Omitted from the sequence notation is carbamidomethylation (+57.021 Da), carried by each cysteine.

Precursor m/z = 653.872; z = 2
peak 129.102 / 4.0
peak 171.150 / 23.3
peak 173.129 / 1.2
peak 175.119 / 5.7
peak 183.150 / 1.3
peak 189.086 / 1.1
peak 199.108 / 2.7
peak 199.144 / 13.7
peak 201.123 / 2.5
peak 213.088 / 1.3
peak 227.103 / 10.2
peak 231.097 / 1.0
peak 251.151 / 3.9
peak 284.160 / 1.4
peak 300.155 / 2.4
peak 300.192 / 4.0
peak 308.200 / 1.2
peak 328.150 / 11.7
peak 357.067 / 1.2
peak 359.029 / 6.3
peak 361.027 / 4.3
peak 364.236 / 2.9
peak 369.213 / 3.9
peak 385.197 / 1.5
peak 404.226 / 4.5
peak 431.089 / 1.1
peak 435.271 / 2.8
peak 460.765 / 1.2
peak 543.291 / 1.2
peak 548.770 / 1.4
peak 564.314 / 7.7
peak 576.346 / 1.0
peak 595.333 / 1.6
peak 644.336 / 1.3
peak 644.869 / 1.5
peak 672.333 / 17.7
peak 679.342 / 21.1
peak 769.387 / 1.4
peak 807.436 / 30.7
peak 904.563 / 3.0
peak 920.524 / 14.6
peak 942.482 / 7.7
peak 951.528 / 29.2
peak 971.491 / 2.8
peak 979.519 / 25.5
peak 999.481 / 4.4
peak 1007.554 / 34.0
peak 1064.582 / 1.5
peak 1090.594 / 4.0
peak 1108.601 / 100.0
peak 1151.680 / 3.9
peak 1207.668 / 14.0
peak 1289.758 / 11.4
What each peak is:
- y1, 175.119
- y3, 435.271
- y4, 564.314
- y5, 679.342
- y6, 807.436
- y6++, 404.226
- y7, 920.524
- y7++, 460.765
- y8, 1007.554
- y9, 1108.601
- y10, 1207.668
- b2, 199.144
- b3, 300.192
- y9-H2O, 1090.594
- y10-H2O++, 595.333
- b4-H2O, 369.213
- a2, 171.150
- precursor-H2O++, 644.869
- internal VT-CO, 173.129
- internal TS, 189.086
- internal VT, 201.123
Best match: VVTSLKDEFIR, secure
PTMs: none
Chemical formula: C59H99N15O18
Calculated mass: 1305.7293 Da
Intensity explained: 63%
Bond coverage: 9 of 10
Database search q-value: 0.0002
Source protein: Uncharacterized protein LOC113494674 (LOC113494674, A0A7E5VKN5)
Residues: 425-435
Residues whose order the peaks leave open: F9-I10

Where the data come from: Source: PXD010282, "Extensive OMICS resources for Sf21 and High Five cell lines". Organisms in this study: Spodoptera frugiperda and Trichoplusia ni. Sample details: strain: High Five; material: cells; extract: tryptic peptides, high pH reversed-phase prefractionated; method: MaxQuant Andromeda peak list, HCD FTMS. Cleavage enzyme: trypsin. The software merged each recognised isotope cluster into one peak at charge 1.